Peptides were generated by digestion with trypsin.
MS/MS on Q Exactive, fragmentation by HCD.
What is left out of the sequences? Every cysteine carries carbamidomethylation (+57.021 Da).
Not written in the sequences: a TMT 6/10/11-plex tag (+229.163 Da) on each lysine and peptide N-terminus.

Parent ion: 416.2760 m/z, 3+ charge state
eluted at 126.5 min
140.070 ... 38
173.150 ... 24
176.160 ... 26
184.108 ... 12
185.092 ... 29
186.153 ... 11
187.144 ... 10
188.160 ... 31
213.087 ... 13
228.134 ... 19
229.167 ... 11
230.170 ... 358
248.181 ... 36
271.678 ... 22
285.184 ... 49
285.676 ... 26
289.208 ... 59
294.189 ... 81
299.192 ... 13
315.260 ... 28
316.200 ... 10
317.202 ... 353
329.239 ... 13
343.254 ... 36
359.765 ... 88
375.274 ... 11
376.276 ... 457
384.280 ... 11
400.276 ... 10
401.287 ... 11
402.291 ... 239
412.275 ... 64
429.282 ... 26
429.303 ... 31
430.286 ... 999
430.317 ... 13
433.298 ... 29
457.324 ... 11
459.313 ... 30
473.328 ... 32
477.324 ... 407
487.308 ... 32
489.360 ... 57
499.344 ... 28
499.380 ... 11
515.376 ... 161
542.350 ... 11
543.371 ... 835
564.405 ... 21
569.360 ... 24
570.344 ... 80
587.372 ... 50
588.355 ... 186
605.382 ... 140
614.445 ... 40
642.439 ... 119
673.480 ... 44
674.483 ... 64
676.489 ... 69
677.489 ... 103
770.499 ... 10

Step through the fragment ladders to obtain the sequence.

With m/z 416.2760 and charge 3+, the precursor has a neutral mass of 1245.806 Da.

y-ion series, C-terminus onward, starting at 19.018 (water plus a proton):
y1 376.276: +357.258 = K(+229.16)
y2 477.324: +101.048 = T
y3 605.382: +128.058 = Q
Gap between the last y ion and the whole peptide (MH+): 641.43 = an unassigned stretch

b ions in order from the N-terminus, measured from a proton (1.007):
b1 317.202: +316.195 = S with the terminal +229.16
b2 430.286: +113.084 = L/I
b3 543.371: +113.085 = L/I
b4 642.439: +99.068 = V
b5 770.499: +128.060 = Q
Between the last b ion and the whole peptide (MH+ - H2O): 458.30 = a gap, perhaps K(+229.16) + T

Peptide: SLLVQTK | calculated mass: 1245.806 Da. The mass differences alone cannot distinguish L from I.

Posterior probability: 99%
Marked peaks: 228.134 [internal-VQ], 230.170 [tag ion], 289.208 [a1], 294.189 [y3-H2O++], 317.202 [b1], 376.276 [y1], 402.291 [a2], 412.275 [b2-H2O], 430.286 [b2], 459.313 [y2-H2O], 477.324 [y2], 515.376 [a3], 543.371 [b3], 587.372 [y3-H2O], 588.355 [y3-NH3], 605.382 [y3], 614.445 [a4], 642.439 [b4], 770.499 [b5]